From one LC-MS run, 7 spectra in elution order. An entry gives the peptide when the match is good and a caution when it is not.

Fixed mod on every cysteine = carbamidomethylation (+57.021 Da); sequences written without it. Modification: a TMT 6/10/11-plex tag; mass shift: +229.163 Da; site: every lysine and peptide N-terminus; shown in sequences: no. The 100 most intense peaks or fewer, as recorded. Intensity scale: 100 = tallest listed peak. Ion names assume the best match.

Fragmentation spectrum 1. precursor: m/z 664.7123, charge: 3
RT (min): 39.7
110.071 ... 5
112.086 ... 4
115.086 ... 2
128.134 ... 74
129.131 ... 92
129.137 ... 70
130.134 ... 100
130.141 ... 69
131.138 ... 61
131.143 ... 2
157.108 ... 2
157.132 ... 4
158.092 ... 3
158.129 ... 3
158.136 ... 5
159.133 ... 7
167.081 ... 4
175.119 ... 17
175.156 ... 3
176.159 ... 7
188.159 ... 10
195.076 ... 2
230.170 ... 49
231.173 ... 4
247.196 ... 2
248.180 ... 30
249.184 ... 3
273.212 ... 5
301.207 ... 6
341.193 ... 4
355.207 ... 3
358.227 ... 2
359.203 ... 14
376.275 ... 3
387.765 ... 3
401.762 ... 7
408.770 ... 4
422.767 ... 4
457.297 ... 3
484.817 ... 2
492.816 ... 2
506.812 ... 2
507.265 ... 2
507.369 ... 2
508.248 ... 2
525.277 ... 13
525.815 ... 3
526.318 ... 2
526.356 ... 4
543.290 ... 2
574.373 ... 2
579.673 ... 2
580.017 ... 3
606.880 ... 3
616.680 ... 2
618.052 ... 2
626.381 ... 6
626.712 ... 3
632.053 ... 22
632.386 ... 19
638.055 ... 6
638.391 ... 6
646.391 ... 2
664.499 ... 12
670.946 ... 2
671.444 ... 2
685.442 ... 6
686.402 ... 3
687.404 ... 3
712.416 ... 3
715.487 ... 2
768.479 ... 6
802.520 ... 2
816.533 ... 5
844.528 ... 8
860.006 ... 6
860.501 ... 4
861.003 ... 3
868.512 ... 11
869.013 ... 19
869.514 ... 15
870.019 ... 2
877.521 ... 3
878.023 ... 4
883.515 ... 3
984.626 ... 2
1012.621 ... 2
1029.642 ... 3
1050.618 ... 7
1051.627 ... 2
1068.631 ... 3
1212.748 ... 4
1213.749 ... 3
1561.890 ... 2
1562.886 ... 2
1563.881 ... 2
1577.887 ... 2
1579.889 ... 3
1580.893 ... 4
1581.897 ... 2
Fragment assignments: 112.086 immonium R-NH3, 128.134 reporter, 129.131 reporter, 129.137 reporter, 130.134 reporter, 130.141 reporter, 131.138 reporter, 131.143 reporter, 157.108 y1-H2O, 158.092 y1-NH3, 175.119 y1, 230.170 intact tag, 231.173 intact tag iso1, 273.212 a1, 301.207 b1, 341.193 y3-H2O, 358.227 b2, 359.203 y3, 422.767 b4++, 506.812 b6++, 525.277 y5-H3PO4, 525.815 y8-H3PO4++, 526.318 y8-H3PO4++ iso1, 526.356 int. PAK, 632.053 precursor-H3PO4+++, 632.386 precursor-H3PO4+++ iso1, 685.442 b7++, 715.487 b3, 768.479 b9-H3PO4++, 816.533 a4, 844.528 b4, 984.626 a6, 1012.621 b6, 1050.618 y8-H3PO4, 1051.627 y8-H3PO4 iso1
Best match: AGKEPAKPS[Phospho]PSR
How sure: secure
Order taken from the database: P5-A6, P8-S9, P10-S11

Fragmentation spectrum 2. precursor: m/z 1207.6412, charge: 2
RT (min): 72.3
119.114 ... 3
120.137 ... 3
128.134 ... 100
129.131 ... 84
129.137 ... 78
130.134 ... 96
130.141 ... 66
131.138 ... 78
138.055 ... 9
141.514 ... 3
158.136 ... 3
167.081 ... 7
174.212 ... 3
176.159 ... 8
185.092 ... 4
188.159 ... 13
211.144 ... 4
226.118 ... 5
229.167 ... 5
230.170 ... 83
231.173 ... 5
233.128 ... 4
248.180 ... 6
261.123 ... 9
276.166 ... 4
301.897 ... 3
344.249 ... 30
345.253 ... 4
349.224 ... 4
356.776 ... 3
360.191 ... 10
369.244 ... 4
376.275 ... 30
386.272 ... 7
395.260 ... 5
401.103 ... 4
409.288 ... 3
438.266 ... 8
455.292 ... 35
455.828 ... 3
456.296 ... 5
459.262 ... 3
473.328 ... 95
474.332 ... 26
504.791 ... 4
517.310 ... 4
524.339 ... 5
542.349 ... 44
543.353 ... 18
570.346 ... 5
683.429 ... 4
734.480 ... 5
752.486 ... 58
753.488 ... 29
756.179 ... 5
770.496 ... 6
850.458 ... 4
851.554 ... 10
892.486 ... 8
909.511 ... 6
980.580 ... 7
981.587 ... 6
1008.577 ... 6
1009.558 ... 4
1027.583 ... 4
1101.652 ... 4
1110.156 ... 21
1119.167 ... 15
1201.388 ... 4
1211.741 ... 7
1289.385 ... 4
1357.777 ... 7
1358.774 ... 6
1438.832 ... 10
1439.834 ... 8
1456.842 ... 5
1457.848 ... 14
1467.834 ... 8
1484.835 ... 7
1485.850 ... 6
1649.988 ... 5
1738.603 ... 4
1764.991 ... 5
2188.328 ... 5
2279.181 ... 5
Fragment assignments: 128.134 reporter, 129.131 reporter, 129.137 reporter, 130.134 reporter, 130.141 reporter, 131.138 reporter, 230.170 intact tag, 231.173 intact tag iso1, 360.191 int. VPY, 376.275 y1, 386.272 b1, 455.292 b2-H3PO4, 456.296 b2-H3PO4 iso1, 459.262 int. VPYV, 473.328 y2, 474.332 y2 iso1, 542.349 y3-H3PO4, 543.353 y3-H3PO4 iso1, 752.486 y5-H3PO4, 753.488 y5-H3PO4 iso1, 850.458 y5, 851.554 y6-H3PO4, 909.511 b6-H3PO4, 1008.577 b7-H3PO4
Best match: RS[Phospho]PQQTVPYVVPLS[Phospho]PK
How sure: favoured
Other contenders: RSPQQT[Phospho]VPYVVPLS[Phospho]PK - outside chance
Positional isomers that this scan does not fully resolve.

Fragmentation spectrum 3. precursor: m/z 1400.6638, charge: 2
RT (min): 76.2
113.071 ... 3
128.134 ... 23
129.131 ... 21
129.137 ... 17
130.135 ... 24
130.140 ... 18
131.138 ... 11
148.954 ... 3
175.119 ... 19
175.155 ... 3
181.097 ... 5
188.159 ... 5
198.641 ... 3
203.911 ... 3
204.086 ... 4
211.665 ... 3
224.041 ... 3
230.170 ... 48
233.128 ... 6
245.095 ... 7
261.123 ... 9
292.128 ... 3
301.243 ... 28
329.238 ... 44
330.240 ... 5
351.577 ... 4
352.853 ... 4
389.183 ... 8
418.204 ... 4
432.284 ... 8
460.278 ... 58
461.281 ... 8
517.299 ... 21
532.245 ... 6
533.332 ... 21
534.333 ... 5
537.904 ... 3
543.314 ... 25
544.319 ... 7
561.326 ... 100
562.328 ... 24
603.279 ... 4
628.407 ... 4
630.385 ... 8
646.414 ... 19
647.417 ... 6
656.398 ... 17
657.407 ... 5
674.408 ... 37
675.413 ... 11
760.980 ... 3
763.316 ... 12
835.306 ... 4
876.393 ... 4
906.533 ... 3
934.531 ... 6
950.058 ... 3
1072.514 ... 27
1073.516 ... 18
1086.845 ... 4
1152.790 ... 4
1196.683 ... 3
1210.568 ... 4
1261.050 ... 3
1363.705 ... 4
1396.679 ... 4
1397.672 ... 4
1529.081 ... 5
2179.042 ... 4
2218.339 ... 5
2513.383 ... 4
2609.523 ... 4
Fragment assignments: 128.134 reporter, 129.131 reporter, 129.137 reporter, 130.135 reporter, 130.140 reporter, 131.138 reporter, 175.119 y1, 230.170 intact tag, 233.128 int. PY-CO, 245.095 int. PM[Oxidation], 261.123 int. PY, 292.128 int. YQ, 301.243 a1, 329.238 b1, 330.240 b1 iso1, 389.183 int. PYQ, 418.204 y3, 432.284 a2, 460.278 b2, 461.281 b2 iso1, 532.245 y5, 533.332 a3, 534.333 a3 iso1, 543.314 b3-H2O, 544.319 b3-H2O iso1, 561.326 b3, 562.328 b3 iso1, 603.279 y6, 646.414 a4, 647.417 a4 iso1, 656.398 b4-H2O, 657.407 b4-H2O iso1, 674.408 b4, 675.413 b4 iso1, 763.316 y7, 876.393 y8, 906.533 a6, 934.531 b6, 1072.514 y10, 1073.516 y10 iso1, 1396.679 y14-H3PO4, 1397.672 y14-H3PO4 iso1
Best match: VMTIPYQPM[Oxidation]PASS[Phospho]PVICAGGQDR
How sure: probable
Other contenders: VMTIPYQPM[Oxidation]PAS[Phospho]SPVICAGGQDR - outside chance
Positional isomers that this scan does not fully resolve.
Order taken from the database: P5-Y6, Q7-S13, P14-V15, Q21-D22

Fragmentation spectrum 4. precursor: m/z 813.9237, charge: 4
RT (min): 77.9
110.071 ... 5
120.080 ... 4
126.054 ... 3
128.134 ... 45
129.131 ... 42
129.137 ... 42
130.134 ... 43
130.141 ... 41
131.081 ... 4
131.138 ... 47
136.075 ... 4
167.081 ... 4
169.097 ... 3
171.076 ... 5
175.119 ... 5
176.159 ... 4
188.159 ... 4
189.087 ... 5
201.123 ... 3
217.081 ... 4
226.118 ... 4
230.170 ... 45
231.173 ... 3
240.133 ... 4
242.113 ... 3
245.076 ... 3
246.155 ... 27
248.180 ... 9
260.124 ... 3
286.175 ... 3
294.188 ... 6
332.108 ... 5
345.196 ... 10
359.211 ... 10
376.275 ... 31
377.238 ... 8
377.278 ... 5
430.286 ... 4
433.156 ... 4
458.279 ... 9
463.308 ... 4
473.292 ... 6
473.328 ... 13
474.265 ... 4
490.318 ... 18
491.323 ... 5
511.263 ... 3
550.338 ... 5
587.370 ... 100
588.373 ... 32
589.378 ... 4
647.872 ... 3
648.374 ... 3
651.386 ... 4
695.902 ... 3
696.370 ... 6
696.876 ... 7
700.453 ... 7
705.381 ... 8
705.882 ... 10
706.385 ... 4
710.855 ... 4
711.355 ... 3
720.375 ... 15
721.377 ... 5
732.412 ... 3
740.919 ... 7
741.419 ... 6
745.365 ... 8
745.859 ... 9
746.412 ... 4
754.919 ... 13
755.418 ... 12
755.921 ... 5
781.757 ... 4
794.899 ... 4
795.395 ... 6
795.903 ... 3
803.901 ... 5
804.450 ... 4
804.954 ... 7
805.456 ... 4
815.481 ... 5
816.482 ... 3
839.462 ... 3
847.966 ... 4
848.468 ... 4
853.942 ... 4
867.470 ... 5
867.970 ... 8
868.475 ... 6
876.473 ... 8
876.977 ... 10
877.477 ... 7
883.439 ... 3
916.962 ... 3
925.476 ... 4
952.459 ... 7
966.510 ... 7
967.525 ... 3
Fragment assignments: 128.134 reporter, 129.131 reporter, 129.137 reporter, 130.134 reporter, 130.141 reporter, 131.138 reporter, 171.076 int. TS-H2O, 189.087 int. TS, 201.123 int. LS, 217.081 int. SE, 230.170 intact tag, 231.173 intact tag iso1, 242.113 int. SAT-H2O, 245.076 int. ED, 260.124 int. SAT, 286.175 int. SVV, 294.188 y3++, 332.108 int. SED, 359.211 b1, 376.275 y1, 377.278 y1 iso1, 430.286 a2, 433.156 int. TSED, 458.279 b2, 473.292 y2-NH3, 490.318 y2, 491.323 y2 iso1, 587.370 y3, 588.373 y3 iso1, 589.378 y3 iso2, 700.453 y4, 705.381 b12-H3PO4++, 705.882 b12-H3PO4++ iso1, 706.385 b12-H3PO4++ iso2, 710.855 b11++, 711.355 b11++ iso1, 745.365 b12-H2O++, 745.859 b12-NH3++, 754.919 b13-H3PO4++, 755.418 b13-H3PO4++ iso1, 755.921 b13-H3PO4++ iso2, 794.899 b13-H2O++, 795.395 b13-NH3++, 795.903 b13-NH3++ iso1, 803.901 b13++, 804.450 b14-H3PO4++, 804.954 b14-H3PO4++ iso1, 805.456 b14-H3PO4++ iso2, 847.966 b15-H3PO4++, 848.468 b15-H3PO4++ iso1, 876.473 b16-H3PO4++, 876.977 b16-H3PO4++ iso1, 877.477 b16-H3PO4++ iso2
Best match: EVSSRPST[Phospho]PGLSVVSGISATSEDIPNK
How sure: uncertain
Other contenders: EVSS[Phospho]RPSTPGLSVVSGISATSEDIPNK - outside chance; EVS[Phospho]SRPSTPGLSVVSGISATSEDIPNK - outside chance; EVSSRPS[Phospho]TPGLSVVSGISATSEDIPNK - outside chance
Positional isomers that this scan does not fully resolve.

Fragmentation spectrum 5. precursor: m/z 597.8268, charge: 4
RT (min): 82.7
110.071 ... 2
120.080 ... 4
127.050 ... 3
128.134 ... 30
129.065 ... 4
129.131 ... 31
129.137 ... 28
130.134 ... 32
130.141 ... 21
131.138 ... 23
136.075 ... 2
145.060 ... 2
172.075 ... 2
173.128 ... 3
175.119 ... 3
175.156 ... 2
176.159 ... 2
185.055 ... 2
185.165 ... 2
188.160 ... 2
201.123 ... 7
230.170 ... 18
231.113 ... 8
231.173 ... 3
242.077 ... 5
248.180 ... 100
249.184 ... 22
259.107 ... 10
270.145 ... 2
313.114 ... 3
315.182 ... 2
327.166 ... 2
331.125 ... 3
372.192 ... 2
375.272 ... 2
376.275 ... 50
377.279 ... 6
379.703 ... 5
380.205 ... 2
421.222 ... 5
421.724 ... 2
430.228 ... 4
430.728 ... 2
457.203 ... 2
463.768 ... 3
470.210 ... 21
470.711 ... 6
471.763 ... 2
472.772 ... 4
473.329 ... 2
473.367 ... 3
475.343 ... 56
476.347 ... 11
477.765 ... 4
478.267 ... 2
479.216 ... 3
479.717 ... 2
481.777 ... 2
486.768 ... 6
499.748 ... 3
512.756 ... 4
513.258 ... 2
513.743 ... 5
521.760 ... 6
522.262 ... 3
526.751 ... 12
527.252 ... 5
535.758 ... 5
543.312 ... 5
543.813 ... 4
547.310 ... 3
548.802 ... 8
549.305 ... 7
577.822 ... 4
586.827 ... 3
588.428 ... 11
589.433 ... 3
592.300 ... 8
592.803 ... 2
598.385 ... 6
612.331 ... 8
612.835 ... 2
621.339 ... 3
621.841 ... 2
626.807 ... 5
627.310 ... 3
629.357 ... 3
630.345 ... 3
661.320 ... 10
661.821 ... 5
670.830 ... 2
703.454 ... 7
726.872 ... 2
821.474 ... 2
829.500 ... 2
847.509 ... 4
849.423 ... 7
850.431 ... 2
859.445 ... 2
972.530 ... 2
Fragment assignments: 127.050 int. GS-H2O, 128.134 reporter, 129.065 int. AG, 129.131 reporter, 129.137 reporter, 130.134 reporter, 130.141 reporter, 131.138 reporter, 145.060 int. GS, 173.128 int. LS-CO, 201.123 int. LS, 230.170 intact tag, 231.173 intact tag iso1, 315.182 b4-H3PO4++, 331.125 int. AGSD, 376.275 y1, 377.279 y1 iso1, 379.703 b5-H3PO4++, 380.205 b5-H3PO4++ iso1, 430.228 b6-H3PO4++, 430.728 b6-H3PO4++ iso1, 470.210 b6-H2O++, 470.711 b6-H2O++ iso1, 475.343 y2, 476.347 y2 iso1, 479.216 b6++, 479.717 b6++ iso1, 486.768 b7-H3PO4++, 526.751 b7-H2O++, 527.252 b7-H2O++ iso1, 535.758 b7++, 543.312 b3-NH3, 586.827 b9-H3PO4++, 588.428 y3, 589.433 y3 iso1, 592.300 b8++, 592.803 b8++ iso1, 626.807 b9-H2O++, 627.310 b9-H2O++ iso1, 629.357 b4-H3PO4, 630.345 b10-H3PO4++, 703.454 y4, 726.872 b11-H2O++, 829.500 y6-H2O, 847.509 y6, 859.445 b6-H3PO4, 972.530 b7-H3PO4
Best match: RSSS[Phospho]ETILSSLAGSDIVK
How sure: favoured
Other contenders: RSS[Phospho]SETILSSLAGSDIVK - outside chance; RS[Phospho]SSETILSSLAGSDIVK - outside chance
Positional isomers that this scan does not fully resolve.

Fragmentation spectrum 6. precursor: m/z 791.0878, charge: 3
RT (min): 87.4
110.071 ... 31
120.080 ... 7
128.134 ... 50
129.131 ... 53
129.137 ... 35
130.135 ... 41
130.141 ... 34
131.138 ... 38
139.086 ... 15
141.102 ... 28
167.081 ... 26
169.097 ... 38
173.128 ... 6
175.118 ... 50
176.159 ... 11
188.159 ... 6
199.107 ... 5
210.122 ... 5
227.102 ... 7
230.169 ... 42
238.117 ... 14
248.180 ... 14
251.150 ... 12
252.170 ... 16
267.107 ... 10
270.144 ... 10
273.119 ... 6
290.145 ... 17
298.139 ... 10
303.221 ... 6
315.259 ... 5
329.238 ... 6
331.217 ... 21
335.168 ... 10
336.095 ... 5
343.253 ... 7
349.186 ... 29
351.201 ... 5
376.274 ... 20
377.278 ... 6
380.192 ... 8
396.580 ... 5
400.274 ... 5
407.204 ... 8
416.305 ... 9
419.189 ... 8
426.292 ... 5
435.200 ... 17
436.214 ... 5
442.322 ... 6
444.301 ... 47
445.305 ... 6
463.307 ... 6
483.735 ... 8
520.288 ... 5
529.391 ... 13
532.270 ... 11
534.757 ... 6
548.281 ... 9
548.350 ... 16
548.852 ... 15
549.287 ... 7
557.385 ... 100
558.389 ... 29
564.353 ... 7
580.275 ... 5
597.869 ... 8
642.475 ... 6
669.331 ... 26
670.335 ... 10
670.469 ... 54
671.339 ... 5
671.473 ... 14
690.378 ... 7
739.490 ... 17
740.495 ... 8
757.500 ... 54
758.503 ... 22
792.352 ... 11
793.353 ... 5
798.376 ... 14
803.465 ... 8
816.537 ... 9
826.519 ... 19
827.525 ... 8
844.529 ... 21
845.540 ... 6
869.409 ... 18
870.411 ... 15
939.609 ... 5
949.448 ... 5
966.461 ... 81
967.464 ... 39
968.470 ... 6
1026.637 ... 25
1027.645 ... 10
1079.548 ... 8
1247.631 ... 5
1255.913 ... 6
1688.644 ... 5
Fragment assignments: 110.071 immonium H, 128.134 reporter, 129.131 reporter, 129.137 reporter, 130.135 reporter, 130.141 reporter, 131.138 reporter, 141.102 int. PA-CO, 169.097 int. PA, 175.118 y1, 230.169 intact tag, 251.150 int. HL, 267.107 int. EH, 273.119 y2-NH3, 290.145 y2, 298.139 int. PAE, 303.221 a1, 331.217 b1, 335.168 y5++, 336.095 int. S[Phospho]PA, 380.192 int. EHL, 416.305 a2, 419.189 y3, 426.292 b2-H2O, 435.200 int. PAEH, 444.301 b2, 445.305 b2 iso1, 483.735 y8++, 529.391 a3, 532.270 y4, 548.281 int. PAEHL, 557.385 b3, 558.389 b3 iso1, 642.475 a4, 669.331 y5, 670.335 y5 iso1, 670.469 b4, 671.339 y5 iso2, 671.473 b4 iso1, 739.490 b5-H2O, 740.495 b5-H2O iso1, 757.500 b5, 758.503 b5 iso1, 798.376 y6, 816.537 a6, 826.519 b6-H2O, 827.525 b6-H2O iso1, 844.529 b6, 845.540 b6 iso1, 869.409 y7, 870.411 y7 iso1, 939.609 b7-H2O, 966.461 y8, 967.464 y8 iso1, 968.470 y8 iso2, 1026.637 b8-H3PO4, 1027.645 b8-H3PO4 iso1, 1079.548 y9, 1247.631 y11
Best match: TLLISSLS[Phospho]PALPAEHLEDR
How sure: secure
Order taken from the database: L7-S8, P9-A10

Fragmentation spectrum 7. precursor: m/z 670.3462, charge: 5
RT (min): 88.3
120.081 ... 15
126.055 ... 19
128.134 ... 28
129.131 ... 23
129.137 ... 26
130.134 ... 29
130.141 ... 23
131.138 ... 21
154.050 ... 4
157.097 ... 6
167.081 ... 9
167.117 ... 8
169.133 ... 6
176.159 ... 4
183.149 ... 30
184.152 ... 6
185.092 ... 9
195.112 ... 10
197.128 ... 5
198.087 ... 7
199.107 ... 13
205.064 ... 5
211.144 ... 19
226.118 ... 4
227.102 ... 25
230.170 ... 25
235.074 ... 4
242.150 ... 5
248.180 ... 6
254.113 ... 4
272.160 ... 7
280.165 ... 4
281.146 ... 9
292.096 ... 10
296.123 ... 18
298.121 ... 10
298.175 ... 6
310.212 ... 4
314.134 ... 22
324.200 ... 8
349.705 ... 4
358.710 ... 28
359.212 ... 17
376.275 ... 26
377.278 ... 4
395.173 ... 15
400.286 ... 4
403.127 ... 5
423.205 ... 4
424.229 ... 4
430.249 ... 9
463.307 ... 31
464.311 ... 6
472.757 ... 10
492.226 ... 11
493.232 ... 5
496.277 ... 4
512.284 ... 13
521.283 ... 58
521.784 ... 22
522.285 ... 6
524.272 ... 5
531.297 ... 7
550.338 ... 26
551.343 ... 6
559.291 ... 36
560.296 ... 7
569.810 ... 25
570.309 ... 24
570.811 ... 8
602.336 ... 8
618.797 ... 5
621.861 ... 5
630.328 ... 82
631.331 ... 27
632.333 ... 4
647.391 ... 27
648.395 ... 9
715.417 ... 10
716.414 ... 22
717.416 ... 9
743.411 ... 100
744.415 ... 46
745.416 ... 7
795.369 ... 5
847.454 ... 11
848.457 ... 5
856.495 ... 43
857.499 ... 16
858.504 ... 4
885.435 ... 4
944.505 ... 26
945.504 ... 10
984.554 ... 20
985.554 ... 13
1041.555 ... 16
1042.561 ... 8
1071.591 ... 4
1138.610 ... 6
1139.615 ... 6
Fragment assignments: 128.134 reporter, 129.131 reporter, 129.137 reporter, 130.134 reporter, 130.141 reporter, 131.138 reporter, 157.097 int. SP-CO, 167.081 int. SP-H2O, 167.117 int. PP-CO, 169.133 int. VP-CO, 183.149 int. PI-CO, 184.152 int. PI-CO iso1, 185.092 int. SP, 195.112 int. PP, 197.128 int. VP, 199.107 int. TP, 205.064 int. M[Oxidation]G, 211.144 int. PI, 227.102 int. PE, 230.170 intact tag, 235.074 int. SM[Oxidation], 242.150 int. LQ, 272.160 int. GLT, 280.165 int. SPI-H2O, 292.096 int. SM[Oxidation]G, 296.123 int. PES-H2O, 298.175 int. SPI, 310.212 int. PIV, 314.134 int. PES, 324.200 y4++, 358.710 y5-H3PO4++, 359.212 y5-H3PO4++ iso1, 376.275 y1, 377.278 y1 iso1, 423.205 int. PPPM, 424.229 y6-H3PO4++, 430.249 b2, 463.307 y2, 464.311 y2 iso1, 472.757 y7-H3PO4++, 521.283 y8-H3PO4++, 521.784 y8-H3PO4++ iso1, 522.285 y8-H3PO4++ iso2, 524.272 int. PESPI, 531.297 a3, 550.338 y3, 551.343 y3 iso1, 559.291 b3, 560.296 b3 iso1, 569.810 y9-H3PO4++, 570.309 y9-H3PO4++ iso1, 570.811 y9-H3PO4++ iso2, 602.336 a4, 618.797 y9++, 630.328 b4, 631.331 b4 iso1, 632.333 b4 iso2, 647.391 y4, 648.395 y4 iso1, 715.417 a5, 716.414 y5-H3PO4, 717.416 y5-H3PO4 iso1, 743.411 b5, 744.415 b5 iso1, 745.416 b5 iso2, 847.454 y6-H3PO4, 848.457 y6-H3PO4 iso1, 856.495 b6, 857.499 b6 iso1, 858.504 b6 iso2, 944.505 y7-H3PO4, 945.504 y7-H3PO4 iso1, 984.554 b7, 985.554 b7 iso1, 1041.555 y8-H3PO4, 1042.561 y8-H3PO4 iso1, 1071.591 b8, 1138.610 y9-H3PO4, 1139.615 y9-H3PO4 iso1
Best match: EAEALLQSM[Oxidation]GLTPESPIVPPPMS[Phospho]PSSK
How sure: secure
Order taken from the database: E1-A2, M9-V18, P19-S23

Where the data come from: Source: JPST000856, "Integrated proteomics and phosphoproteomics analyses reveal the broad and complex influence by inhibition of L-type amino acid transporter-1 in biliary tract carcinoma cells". The biological source of the sample is Homo sapiens. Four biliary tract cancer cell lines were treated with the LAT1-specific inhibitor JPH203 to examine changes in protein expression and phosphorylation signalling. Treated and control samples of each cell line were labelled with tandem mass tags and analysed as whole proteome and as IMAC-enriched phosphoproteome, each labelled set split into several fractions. Recorded for this sample: strain: KKU-213; material: biliary tract cancer cells; extract: IMAC phosphopeptide enrichment. The proteins were cleaved with trypsin. Spectrometer: Q Exactive.